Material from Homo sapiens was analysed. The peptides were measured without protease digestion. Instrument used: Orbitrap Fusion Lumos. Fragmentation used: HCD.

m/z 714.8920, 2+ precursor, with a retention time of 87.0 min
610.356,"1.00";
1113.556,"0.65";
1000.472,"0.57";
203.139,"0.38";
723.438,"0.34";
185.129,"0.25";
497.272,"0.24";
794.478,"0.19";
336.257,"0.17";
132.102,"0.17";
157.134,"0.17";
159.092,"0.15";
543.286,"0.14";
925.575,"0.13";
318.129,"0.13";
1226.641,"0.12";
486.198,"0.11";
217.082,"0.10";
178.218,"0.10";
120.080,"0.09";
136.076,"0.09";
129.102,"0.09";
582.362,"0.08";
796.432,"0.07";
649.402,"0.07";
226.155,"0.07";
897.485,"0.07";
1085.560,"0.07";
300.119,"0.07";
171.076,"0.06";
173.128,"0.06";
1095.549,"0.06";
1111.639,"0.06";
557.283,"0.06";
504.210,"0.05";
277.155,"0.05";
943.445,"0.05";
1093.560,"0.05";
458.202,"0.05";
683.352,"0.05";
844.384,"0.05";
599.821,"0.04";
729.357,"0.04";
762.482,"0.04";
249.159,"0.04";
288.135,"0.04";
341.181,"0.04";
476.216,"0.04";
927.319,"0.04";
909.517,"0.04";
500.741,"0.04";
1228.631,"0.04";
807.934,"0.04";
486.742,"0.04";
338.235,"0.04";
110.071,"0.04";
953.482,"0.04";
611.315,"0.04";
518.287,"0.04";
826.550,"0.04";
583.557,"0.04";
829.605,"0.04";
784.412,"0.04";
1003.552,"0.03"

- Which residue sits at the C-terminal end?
  Leucine or isoleucine (L/I)

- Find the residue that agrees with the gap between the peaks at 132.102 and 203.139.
  The separation is 71.037, consistent with alanine (A) at residue mass 71.037.

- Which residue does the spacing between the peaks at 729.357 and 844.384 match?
  Delta = 115.027; match: aspartate (D) (residue mass 115.027).

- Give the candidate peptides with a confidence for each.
  TDTWPKDVGILAL
Chance of being right: 0.99

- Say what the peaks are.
  132.10: y1; 203.14: y2; 925.58: y9; 217.08: b2; 318.13: b3; 504.21: b4; 729.36: b6; 844.38: b7; 943.45: b8; 1000.47: b9; 500.74: b9²⁺; 1113.56: b10; 557.28: b10²⁺; 1226.64: b11; 185.13: y2-H2O; 300.12: b3-H2O; 486.20: b4-H2O; 1095.55: b10-H2O; 476.22: a4; 1085.56: a10; 226.16: internal PK; 288.14: internal TW; 341.18: internal PKD; 497.27: internal PKDVG; 610.36: internal PKDVGI; 159.09: W immonium